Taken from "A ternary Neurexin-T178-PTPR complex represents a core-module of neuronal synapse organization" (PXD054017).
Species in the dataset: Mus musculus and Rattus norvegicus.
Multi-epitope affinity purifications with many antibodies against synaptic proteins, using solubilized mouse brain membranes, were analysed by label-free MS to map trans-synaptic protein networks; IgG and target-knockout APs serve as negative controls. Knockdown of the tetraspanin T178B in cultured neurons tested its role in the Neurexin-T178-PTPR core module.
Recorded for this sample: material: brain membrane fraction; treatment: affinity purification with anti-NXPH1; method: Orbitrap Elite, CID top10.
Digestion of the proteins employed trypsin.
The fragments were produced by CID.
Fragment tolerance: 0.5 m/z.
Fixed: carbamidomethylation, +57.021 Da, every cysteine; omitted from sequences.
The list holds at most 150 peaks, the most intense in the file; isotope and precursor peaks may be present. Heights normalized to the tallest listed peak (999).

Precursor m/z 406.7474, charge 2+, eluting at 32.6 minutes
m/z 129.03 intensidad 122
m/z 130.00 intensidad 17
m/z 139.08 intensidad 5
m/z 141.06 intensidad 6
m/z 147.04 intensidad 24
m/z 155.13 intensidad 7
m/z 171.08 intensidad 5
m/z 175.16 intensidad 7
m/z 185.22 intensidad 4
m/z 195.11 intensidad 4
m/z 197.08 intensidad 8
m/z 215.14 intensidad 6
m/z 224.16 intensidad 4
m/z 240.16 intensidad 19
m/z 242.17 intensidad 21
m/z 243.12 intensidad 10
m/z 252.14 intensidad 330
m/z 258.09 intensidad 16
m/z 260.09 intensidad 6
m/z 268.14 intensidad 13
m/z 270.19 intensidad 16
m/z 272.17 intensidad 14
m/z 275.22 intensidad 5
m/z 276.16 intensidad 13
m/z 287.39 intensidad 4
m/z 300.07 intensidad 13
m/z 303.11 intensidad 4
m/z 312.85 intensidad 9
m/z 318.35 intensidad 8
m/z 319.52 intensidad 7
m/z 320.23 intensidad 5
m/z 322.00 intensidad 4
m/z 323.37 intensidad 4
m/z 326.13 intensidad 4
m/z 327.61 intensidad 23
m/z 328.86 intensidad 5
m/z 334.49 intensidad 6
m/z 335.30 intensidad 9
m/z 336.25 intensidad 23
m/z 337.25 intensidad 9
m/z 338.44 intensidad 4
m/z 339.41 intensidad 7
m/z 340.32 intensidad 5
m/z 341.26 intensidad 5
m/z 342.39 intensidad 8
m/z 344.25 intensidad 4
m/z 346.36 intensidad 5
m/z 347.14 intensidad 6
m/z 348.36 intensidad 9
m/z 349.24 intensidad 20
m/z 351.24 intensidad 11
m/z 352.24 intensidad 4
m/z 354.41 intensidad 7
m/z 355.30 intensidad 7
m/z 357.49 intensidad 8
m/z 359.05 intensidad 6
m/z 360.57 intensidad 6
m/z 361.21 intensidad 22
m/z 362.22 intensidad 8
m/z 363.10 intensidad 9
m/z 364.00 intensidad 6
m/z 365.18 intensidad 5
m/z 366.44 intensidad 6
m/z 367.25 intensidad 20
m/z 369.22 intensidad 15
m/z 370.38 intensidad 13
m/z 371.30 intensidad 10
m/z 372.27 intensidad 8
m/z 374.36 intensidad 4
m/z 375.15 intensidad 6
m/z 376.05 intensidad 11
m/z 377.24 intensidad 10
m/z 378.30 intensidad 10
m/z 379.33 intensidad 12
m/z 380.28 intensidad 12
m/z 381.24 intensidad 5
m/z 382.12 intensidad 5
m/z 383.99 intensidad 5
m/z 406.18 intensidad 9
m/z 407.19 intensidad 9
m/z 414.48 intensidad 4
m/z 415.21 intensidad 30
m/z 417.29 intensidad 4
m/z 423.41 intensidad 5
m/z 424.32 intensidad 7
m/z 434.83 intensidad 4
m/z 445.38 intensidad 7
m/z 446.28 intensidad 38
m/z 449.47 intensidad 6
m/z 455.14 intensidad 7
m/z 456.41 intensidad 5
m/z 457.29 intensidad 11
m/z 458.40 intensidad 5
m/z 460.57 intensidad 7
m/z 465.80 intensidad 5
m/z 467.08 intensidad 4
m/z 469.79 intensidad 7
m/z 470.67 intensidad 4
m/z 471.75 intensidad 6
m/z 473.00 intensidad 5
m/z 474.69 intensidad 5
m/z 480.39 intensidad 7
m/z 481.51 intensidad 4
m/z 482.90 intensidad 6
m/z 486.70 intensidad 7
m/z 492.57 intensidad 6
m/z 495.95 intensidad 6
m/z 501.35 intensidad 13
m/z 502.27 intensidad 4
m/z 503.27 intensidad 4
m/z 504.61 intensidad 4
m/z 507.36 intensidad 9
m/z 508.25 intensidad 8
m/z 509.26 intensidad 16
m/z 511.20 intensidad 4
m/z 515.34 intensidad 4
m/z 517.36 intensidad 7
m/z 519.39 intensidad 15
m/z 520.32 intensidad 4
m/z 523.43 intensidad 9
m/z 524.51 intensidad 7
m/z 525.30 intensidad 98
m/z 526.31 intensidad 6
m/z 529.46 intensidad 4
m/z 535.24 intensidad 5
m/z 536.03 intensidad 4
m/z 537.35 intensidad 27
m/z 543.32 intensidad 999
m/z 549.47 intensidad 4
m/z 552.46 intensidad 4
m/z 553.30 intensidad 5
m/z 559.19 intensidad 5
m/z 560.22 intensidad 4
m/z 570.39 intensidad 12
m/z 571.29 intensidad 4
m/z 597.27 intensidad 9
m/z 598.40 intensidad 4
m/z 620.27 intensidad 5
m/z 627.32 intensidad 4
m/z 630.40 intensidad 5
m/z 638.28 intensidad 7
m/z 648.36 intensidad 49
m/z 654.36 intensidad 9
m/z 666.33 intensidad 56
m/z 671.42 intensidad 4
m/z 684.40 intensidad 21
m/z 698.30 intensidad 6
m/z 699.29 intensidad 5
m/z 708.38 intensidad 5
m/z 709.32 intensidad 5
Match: [+27.9949]-LKPGLEK
Confidence: 90%
Monoisotopic mass: 811.4804 Da; Precursor error: -0.1 ppm; Matched intensity: 64%; Backbone bonds with an ion: 5 of 6; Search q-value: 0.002; Order not fixed by the main ion series: G4-L5
Peak labels: 147.04 y1+, 446.28 y4+, 543.32 y5+, 336.25 y6++, 367.25 b3+, 537.35 b5+, 666.33 b6+, 129.03 y1-H2O+, 525.30 y5-H2O+, 252.14 b2-H2O+, 349.24 b3-H2O+, 648.36 b6-H2O+, 242.17 a2+, 526.31 y5-H2O+ 13C